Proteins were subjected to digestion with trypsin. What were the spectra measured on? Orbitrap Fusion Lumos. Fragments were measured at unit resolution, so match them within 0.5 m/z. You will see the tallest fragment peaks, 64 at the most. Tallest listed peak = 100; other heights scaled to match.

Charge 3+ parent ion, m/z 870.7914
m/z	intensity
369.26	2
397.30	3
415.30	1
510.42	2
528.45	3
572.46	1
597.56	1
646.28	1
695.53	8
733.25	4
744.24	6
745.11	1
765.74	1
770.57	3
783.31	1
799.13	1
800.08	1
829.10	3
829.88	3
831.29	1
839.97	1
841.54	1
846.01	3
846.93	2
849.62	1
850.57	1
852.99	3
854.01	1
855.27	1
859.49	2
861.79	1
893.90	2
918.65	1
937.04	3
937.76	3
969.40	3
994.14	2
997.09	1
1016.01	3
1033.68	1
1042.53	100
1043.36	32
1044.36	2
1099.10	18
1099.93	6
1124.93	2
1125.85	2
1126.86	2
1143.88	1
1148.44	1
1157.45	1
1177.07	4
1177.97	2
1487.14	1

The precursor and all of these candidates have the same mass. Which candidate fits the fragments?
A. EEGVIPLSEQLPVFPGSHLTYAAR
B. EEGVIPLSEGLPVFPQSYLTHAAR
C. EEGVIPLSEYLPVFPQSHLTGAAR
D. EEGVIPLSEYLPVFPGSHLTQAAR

EEGVIPLSEGLPVFPQSYLTHAAR (B). Ion matches (b and y): 11 for A, 18 for B, 8 for C and 8 for D.

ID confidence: 99%
Peak assignments: 397.30 -> b4-H2O; 695.53 -> y12++; 744.24 -> y13++; 829.10 -> y15++; 893.90 -> y16++; 937.04 -> y17++; 1042.53 -> y19++; 1177.07 -> y22++